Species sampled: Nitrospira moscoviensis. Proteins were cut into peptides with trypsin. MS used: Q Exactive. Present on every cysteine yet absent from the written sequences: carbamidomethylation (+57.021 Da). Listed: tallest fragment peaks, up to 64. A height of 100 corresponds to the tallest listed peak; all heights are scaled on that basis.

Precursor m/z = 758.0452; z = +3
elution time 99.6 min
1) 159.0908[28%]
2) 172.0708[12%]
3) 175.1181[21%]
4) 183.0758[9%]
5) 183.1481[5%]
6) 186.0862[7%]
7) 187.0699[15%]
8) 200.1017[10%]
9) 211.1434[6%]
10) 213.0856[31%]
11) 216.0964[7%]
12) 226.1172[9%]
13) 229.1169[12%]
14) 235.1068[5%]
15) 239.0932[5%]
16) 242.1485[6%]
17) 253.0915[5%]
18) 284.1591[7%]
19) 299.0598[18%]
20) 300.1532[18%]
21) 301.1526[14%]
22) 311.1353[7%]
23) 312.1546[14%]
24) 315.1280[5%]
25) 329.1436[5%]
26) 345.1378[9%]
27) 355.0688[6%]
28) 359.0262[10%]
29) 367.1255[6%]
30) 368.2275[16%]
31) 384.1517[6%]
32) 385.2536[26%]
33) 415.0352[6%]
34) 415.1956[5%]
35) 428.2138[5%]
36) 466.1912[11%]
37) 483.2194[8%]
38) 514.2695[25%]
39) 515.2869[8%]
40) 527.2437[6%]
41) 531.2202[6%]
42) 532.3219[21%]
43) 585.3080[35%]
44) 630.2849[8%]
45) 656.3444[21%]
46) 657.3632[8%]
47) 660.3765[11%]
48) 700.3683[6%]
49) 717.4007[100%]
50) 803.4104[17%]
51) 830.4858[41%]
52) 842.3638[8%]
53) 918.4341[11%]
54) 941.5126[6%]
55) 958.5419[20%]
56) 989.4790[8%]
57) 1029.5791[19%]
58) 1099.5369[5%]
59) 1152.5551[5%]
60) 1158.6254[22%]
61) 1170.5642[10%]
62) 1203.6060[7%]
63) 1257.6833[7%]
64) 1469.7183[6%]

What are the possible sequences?
DAIAGILDHYTLADFAAGRPQG
Match probability: 99%

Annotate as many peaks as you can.
y6 585.3080, y5 514.2695, y7 656.3444, b3 300.1532, y8 803.4104, b2 187.0699, y3 301.1526, y9 918.4341, b11 1170.5642, internal-AAG 200.1017, y10 989.4790, y2-H2O 186.0862, y12 1203.6060, b14 1469.7183, internal-IAG 242.1485, b5 428.2138, b11-H2O 1152.5551

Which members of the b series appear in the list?
b2, b3, b5, b11 and b14.

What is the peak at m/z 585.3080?
At m/z 585.3080 the ion is y6, which denotes the last 6 residues (AGRPQG), charge 1+.

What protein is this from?
Putative HTH-type transcriptional regulator rrf2-like (NITMOv2_3195, A0A0K2GFG9), residues 123 to 144.

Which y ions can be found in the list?
y3, y5, y6, y7, y8, y9, y10 and y12.